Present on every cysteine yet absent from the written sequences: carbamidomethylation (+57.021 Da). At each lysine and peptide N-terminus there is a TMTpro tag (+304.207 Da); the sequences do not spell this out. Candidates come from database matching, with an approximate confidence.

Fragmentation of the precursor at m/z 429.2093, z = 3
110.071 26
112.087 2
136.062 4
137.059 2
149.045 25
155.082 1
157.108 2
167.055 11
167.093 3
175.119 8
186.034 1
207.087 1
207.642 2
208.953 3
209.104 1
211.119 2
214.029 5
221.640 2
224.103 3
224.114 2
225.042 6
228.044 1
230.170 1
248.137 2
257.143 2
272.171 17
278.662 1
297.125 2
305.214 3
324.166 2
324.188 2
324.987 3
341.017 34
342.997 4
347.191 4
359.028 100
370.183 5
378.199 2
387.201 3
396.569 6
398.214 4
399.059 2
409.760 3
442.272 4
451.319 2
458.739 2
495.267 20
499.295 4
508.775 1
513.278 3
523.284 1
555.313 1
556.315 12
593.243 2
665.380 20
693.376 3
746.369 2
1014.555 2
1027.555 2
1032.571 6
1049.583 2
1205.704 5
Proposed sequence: HGGHPGS(ph)PR - firm
Modified residues: phosphorylation on S7
Chemical formula: C45[13C]7H82N17[15N]2O17P
Calculated mass: 1284.6049 Da
Explained intensity: 34%
Bonds covered: 6 of 8
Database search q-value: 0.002
Protein match: Proline-rich transmembrane protein 2 (Prrt2, D3ZFB6)
Specificity: one end was not made by the enzyme
Annotated peaks: imm H 110.071 | imm R-NH3 112.087 | y1-H2O 157.108 | y1 175.119 | b1(2+) 221.640 | y5-H3PO4(2+) 248.137 | y2 272.171 | b3(2+) 278.662 | y5(2+) 297.125 | intact tag 305.214 | b4(2+) 347.191 | y4-H3PO4 398.214 | b1 442.272 | b7-H3PO4(2+) 458.739 | y5-H3PO4 495.267 | b2 499.295 | b3 556.315 | y5 593.243 | a4 665.380 | b4 693.376 | y8-H3PO4 746.369

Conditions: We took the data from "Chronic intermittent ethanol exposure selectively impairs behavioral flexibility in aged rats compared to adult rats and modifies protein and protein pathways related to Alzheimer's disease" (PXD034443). This one is from Rattus norvegicus. Sample conditions: material: hippocampus; time: aged (70 weeks old at start); extract: phosphopeptide enrichment; tmt mix: ethanol gavage and water gavage rats; fraction: 5. The peptides result from digestion with trypsin. Spectra from Q Exactive HF.